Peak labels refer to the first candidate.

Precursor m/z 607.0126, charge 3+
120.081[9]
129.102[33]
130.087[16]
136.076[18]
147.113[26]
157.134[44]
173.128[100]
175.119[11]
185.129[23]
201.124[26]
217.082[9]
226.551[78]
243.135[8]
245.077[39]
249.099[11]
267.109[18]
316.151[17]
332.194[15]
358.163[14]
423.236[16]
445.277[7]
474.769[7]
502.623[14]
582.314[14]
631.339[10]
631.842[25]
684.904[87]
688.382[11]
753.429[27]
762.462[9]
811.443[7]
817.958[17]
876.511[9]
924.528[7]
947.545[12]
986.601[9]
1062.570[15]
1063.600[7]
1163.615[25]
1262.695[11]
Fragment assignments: 120.081: imm(F) | 129.102: y1-H2O | 130.087: y1-NH3 | 147.113: y1 | 157.134: a2 | 185.129: b2 | 201.124: y2-NH3 | 332.194: y4 | 445.277: y5 | 502.623: y14(3+) | 631.339: b11(2+) | 684.904: y13(2+) | 753.429: y14(2+) | 817.958: y15(2+) | 986.601: y10
Sequence: ALEHPERPFLAILGGAK
Est. probability: 99%
Molecular formula: C84H135N23O22 | Theoretical neutral mass: 1818.0152 Da | Precursor error: +0.4 ppm | Explained intensity: 42% | Residues whose order the peaks leave open: A1-L2, P5-R7, P8-A11, G14-A16

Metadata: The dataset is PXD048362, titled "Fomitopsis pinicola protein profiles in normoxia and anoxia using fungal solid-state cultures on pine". Sample species: Fomitopsis pinicola. The digest was prepared with trypsin. The measurements were made on Orbitrap Exploris 480.